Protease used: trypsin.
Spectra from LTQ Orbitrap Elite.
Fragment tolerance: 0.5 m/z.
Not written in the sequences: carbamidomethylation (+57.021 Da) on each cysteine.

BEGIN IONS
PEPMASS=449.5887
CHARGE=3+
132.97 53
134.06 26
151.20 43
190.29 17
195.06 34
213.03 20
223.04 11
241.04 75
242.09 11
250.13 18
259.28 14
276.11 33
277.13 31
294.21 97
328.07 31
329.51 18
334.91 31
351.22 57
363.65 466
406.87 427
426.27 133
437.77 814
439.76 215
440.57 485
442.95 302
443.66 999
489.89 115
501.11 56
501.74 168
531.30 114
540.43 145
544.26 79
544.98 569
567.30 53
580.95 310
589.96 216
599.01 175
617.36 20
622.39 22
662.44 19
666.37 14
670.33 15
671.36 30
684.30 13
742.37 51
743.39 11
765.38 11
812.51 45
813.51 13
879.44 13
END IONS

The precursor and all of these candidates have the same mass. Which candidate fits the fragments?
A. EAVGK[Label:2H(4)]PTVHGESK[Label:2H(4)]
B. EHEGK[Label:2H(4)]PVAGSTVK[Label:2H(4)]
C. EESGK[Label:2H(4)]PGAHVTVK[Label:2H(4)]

Candidate C, EESGK[Label:2H(4)]PGAHVTVK[Label:2H(4)].

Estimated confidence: 0.99
Assignments:
443.66,p-H2O^3
544.98,y11^2
363.65,y11^3
406.87,y8^2 or y12^3
589.96,b12-H2O^2
599.01,b12^2
501.74,y10^2
540.43,b11-H2O^2
489.89,b10-H2O^2
241.04,b2-H2O
351.22,y3
742.37,b8-H2O
812.51,y8
151.20,y1
328.07,b3-H2O
671.36,b7-H2O
813.51,y8 M+1